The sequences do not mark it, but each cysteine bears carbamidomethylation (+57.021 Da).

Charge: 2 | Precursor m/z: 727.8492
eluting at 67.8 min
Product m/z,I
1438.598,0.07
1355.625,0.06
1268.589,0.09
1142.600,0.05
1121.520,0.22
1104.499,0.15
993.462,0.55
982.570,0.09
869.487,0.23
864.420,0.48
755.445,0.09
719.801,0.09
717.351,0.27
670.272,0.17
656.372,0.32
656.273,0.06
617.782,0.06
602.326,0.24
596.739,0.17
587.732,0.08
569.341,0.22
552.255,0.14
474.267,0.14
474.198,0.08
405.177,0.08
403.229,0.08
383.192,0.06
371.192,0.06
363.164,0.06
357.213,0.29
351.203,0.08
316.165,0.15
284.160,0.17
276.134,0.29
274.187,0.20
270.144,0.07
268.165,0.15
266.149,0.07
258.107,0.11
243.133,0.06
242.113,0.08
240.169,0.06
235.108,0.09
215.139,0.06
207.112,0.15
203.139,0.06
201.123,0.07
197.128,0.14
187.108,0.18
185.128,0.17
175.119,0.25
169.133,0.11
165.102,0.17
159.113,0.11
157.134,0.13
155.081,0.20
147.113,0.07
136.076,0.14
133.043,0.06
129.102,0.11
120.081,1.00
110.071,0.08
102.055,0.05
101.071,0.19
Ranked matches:
* VSFQEFDQAEVR [almost certain, 99%]
Mods: none | Intensity explained: 54% | From protein: Transglutaminase/protease (GL50803_0016817, A8BDW4) | Protein positions: 88-99 | Taxon: Giardia intestinalis | Observed mass: 1453.684 Da
Annotation:
120.081 → imm. F
993.462 → y8
864.420 → y7
276.134 → internal FQ
717.351 → y6
175.119 → y1
602.326 → y5
1121.520 → y9
274.187 → y2
101.071 → imm. Q
187.108 → b2
316.165 → b3-18
1104.499 → y9-17
207.112 → internal SF-28
552.255 → y9-18(2+)
474.267 → y4
258.107 → internal QE
159.113 → a2
235.108 → internal SF
1268.589 → y10
403.229 → y3
405.177 → internal FQE
363.164 → internal SFQ
1355.625 → y11
102.055 → imm. E

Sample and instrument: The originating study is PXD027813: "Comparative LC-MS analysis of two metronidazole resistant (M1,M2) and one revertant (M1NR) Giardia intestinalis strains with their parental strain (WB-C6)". Sample organism: Giardia lamblia ATCC 50803. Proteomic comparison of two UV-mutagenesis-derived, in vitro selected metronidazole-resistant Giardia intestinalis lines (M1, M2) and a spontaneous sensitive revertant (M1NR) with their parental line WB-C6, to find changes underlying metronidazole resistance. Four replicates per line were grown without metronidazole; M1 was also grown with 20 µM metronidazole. The sample: material: trophozoite cells; medium: TYI-S-33; strain: WB-C6; genotype: parental, metronidazole sensitive. The digesting enzyme was trypsin. Note that the data were acquired on Q Exactive Plus with HCD fragmentation.